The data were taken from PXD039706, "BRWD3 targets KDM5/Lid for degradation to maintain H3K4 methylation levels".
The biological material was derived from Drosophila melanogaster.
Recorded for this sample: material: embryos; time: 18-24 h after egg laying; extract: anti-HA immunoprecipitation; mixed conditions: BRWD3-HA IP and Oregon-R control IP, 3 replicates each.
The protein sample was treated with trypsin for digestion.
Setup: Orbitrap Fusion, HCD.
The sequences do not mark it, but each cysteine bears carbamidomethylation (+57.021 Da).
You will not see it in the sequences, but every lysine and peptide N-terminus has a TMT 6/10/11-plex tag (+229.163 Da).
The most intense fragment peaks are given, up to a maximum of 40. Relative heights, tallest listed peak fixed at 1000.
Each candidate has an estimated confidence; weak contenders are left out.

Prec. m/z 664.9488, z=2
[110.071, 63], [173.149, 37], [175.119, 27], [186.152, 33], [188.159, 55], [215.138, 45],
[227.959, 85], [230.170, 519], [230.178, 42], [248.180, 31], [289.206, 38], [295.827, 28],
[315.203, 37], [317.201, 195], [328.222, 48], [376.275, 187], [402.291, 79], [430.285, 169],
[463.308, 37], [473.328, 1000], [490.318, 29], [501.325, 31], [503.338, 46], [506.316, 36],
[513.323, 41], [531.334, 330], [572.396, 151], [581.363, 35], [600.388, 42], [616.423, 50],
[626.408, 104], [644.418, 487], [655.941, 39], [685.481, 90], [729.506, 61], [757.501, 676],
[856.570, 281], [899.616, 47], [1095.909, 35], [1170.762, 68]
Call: SLTLLVPK (50%); SITLLVPK (50%)
The I/L forms fit the peaks equally well.
Neutral mass: 1327.883 Da
Peak identities (top candidate): y2 473.328, b5 757.501, intact tag 230.170, b4 644.418, b3 531.334, b6 856.570, b1 317.201, y1 376.275, b2 430.285, y3 572.396, b4-18 626.408, y4 685.481, a2 402.291, a5 729.506, a4 616.423, internal-LTL 328.222, y6 899.616, a3 503.338, internal-LT 215.138, b3-18 513.323, precursor-18(2+) 655.941, a1 289.206